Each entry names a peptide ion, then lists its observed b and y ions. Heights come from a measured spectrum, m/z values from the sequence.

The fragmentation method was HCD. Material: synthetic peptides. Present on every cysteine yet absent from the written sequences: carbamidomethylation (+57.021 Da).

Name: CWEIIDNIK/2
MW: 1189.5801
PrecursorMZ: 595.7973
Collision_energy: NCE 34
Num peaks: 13
147.113 230 y1
260.197 140 y2
347.117 589 b2
374.240 330 y3
476.160 549 b3
489.267 529 y4
589.244 100 b4
602.351 709 y5
702.328 20 b5
715.435 719 y6
817.355 20 b6
844.477 999 y7
1030.557 140 y8

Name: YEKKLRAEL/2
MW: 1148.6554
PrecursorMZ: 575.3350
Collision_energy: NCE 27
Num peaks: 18
132.102 30 y1
293.113 170 b2
365.235 20 y6(2+)
409.748 20 b6(2+)
421.208 50 b3
429.282 999 y7(2+)
488.283 120 y4
493.803 220 y8(2+)
509.788 330 b8(2+)
549.303 60 b4
601.367 410 y5
662.387 40 b5
729.462 589 y6
818.488 30 b6
857.557 480 y7
889.525 20 b7
986.599 60 y8
1018.568 20 b8

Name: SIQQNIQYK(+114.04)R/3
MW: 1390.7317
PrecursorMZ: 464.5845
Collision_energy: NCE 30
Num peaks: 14
175.119 280 y1
201.123 300 b2
290.664 20 y3(2+)
329.182 80 b3
411.235 40 y5(2+)
417.257 230 y2
457.241 60 b4
571.283 190 b5
580.320 889 y3
596.315 30 y8(2+)
684.367 40 b6
708.379 999 y4
821.463 180 y5
935.506 270 y6